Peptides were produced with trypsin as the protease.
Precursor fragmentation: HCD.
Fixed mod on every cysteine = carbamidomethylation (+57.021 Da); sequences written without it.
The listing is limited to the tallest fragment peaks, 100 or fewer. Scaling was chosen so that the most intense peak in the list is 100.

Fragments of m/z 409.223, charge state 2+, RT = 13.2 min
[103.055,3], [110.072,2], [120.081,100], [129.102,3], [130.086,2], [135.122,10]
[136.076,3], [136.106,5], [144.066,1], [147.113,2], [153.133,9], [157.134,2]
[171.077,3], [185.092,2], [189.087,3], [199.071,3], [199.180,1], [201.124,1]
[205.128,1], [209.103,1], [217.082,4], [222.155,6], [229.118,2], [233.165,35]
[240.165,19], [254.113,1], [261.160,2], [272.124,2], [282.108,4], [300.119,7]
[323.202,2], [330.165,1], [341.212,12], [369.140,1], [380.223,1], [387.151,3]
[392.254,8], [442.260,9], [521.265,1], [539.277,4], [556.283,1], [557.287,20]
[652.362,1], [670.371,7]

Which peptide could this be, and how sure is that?
FIDTTSK(+6.02), 0.99

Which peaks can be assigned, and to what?
153.133: y1, 240.165: y2, 341.212: y3, 442.260: y4, 557.287: y5, 670.371: y6, 261.160: b2, 135.122: y1-H2O, 136.106: y1-NH3, 222.155: y2-H2O, 323.202: y3-H2O, 539.277: y5-H2O, 652.362: y6-H2O, 233.165: a2, 171.077: internal TS-H2O, 189.087: internal TS, 199.071: internal DT-H2O, 201.124: internal ID-CO, 217.082: internal DT, 229.118: internal ID, 330.165: internal IDT, 120.081: imm. F

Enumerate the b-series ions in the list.
b2.

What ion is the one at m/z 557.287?
That's y5 at m/z 557.287, in other words the last 5 residues (DTTSK), charge 1+.

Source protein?
Large ribosomal subunit protein uL3-like (Rpl3l, E9PWZ3), residues 367 to 373 (not unique: other genes encoding it, 1).

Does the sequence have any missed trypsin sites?
Missed cleavages: none.